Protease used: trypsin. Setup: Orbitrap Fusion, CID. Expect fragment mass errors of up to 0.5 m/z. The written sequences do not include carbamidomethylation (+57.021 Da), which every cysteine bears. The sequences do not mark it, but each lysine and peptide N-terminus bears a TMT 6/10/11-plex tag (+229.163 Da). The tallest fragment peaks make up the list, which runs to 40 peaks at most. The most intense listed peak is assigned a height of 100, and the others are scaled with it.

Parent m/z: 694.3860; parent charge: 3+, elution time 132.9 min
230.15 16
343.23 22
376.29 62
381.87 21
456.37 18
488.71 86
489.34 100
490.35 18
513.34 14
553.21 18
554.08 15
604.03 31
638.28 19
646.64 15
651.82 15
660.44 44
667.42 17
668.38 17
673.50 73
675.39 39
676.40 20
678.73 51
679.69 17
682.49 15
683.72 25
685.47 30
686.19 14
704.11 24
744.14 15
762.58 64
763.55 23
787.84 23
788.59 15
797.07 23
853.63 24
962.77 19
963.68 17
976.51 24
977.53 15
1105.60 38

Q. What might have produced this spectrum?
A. FNRDVDETISWIK
Assignment confidence: firm, 99%
Not ruled out: nothing close

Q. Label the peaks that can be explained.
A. 489.34 (y2); 488.71 (b6²⁺ or y6²⁺); 762.58 (y4); 376.29 (y1); 660.44 (y9²⁺ or b9²⁺); 675.39 (y3); 1105.60 (y7); 604.03 (b8²⁺); 853.63 (b12²⁺); 976.51 (b6 or y6); 704.11 (b10²⁺); 763.55 (y4 13C); 797.07 (b11²⁺); 381.87 (b4²⁺ or y4²⁺); 676.40 (y3 13C); 490.35 (y2 13C); 553.21 (b7²⁺ or y7²⁺)

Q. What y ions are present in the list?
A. y1, y2, y3, y4 and y7.

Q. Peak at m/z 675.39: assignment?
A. The peak at m/z 675.39 is assigned to y3, which represents the last 3 residues (WIK), charge 1+.

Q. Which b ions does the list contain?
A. b8, b10, b11 and b12.

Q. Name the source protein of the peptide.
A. Spectrin alpha chain, non-erythrocytic 1 (SPTAN1, Q13813), residues 260 to 272.